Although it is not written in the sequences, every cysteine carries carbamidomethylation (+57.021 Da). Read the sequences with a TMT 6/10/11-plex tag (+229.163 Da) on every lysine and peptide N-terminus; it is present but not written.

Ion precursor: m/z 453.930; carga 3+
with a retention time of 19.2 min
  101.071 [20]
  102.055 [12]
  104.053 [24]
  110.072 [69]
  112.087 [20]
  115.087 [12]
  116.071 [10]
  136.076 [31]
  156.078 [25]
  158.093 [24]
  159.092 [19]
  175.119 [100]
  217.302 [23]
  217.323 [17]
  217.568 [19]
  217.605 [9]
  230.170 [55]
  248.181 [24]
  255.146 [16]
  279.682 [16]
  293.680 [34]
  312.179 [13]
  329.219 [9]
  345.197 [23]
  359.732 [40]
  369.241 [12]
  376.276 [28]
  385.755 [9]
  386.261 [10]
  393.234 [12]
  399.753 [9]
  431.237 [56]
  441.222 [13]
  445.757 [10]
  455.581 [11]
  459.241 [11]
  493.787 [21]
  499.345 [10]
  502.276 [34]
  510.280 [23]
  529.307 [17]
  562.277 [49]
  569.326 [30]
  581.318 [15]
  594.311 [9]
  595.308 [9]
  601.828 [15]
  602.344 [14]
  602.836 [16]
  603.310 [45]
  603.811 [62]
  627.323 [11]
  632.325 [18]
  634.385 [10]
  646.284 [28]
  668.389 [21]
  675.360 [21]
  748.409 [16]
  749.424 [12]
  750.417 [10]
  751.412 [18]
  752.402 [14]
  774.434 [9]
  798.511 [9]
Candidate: RAEVLMGAQR
Assignment confidence: 0.99
Elemental formula: C54[13C]4H103N18[15N]O16S | Theoretical neutral mass: 1358.7655 Da | Matched intensity: 38% | Bond coverage: 7 of 9 | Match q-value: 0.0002 | Source protein: Laminin subunit beta-2 (Lamb2, P15800) | Residues: 1370-1379
Assigned peaks:
immonium Q 101.071
immonium E 102.055
immonium M 104.053
immonium R-NH3 112.087
y1-NH3 158.093
y1 175.119
intact tag 230.170
b3 2+ 293.680
b5 2+ 399.753
y4 431.237
b7 2+ 493.787
b8 2+ 529.307
y5 562.277
b3-NH3 569.326
b4-NH3 668.389
y6 675.360
y7 774.434
b5 798.511

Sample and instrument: Source species: Rattus norvegicus. Sample conditions: material: adenohypophysis; multiplexed conditions: negative control and GnRH (gonadorelin) treated. Proteins were cut into peptides with trypsin. The mass spectrometer used was Q Exactive HF, with HCD as the fragmentation method.